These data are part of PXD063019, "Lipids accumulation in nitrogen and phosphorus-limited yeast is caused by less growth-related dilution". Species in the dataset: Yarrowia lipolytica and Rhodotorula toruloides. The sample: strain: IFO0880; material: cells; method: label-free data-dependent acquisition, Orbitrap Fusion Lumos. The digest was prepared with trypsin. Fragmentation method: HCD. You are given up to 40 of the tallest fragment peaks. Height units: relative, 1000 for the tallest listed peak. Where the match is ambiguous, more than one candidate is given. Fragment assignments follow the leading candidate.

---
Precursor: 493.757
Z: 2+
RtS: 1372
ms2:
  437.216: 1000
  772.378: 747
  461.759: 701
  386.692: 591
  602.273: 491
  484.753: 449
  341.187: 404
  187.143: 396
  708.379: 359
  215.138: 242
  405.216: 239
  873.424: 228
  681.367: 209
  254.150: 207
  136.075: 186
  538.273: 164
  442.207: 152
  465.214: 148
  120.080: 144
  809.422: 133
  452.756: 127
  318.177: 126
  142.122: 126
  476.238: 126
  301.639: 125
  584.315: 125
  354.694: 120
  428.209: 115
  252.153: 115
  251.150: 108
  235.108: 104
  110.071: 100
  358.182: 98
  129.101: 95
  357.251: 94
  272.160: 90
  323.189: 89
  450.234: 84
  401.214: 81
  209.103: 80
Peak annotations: {"110.07": "Imm-H", "129.10": "y1-H2O+", "187.14": "a2+", "215.14": "b2+", "251.15": "LH internal", "254.15": "b3-H2O+", "272.16": "b3+", "301.64": "y6++", "318.18": "y4+", "354.69": "y8-CH4SO++", "358.18": "y7++", "386.69": "y8++", "401.21": "y5-CH4SO+", "405.22": "y9-CH4SO++", "428.21": "y9-H2O++", "437.22": "y9++", "461.76": "p-CH4SO++", "465.21": "y5+", "484.75": "p-H2O++", "538.27": "y6-CH4SO+", "602.27": "y6+", "708.38": "y8-CH4SO+", "772.38": "y8+", "809.42": "y9-CH4SO+", "873.42": "y9+"}
Proposed sequence: LTGLHM(ox)GGGK - confident, 98%
PTMs: oxidation on M6 | Chemical formula: C41H71N13O13S | Calculated monoisotopic mass: 985.5015 Da | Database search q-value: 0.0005 | Neutral mass: 985.499 Da | Peptide ends: one end was not made by the enzyme | Residues the ladder does not order: G7-K10